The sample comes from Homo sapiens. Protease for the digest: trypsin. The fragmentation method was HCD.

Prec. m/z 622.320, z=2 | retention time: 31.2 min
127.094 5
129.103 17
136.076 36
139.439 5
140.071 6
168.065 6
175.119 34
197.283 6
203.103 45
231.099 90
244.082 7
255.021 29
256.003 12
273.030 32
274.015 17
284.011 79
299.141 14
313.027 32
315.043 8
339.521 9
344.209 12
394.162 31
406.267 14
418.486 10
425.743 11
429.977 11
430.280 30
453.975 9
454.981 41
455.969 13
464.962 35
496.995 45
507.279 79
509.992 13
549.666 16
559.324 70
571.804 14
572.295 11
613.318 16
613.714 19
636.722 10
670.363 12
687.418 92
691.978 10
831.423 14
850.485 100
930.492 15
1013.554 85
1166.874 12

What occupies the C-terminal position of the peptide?
R, that is, arginine.

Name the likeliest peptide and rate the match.
- TEYYKELAAR, 0.90

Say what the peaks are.
850.485: y7
687.418: y6
231.099: b2
1013.554: y8
507.279: y8^2+
559.324: y5
203.103: a2
136.076: Y immonium
175.119: y1
394.162: b3
430.280: y4
613.318: precursor-H2O^2+
571.804: y9^2+
344.209: y6^2+
425.743: y7^2+

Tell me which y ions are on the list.
y1, y4, y5, y6, y7, y8 and y9.

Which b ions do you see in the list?
b2 and b3.

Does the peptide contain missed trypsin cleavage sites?
1, C-terminal to K5.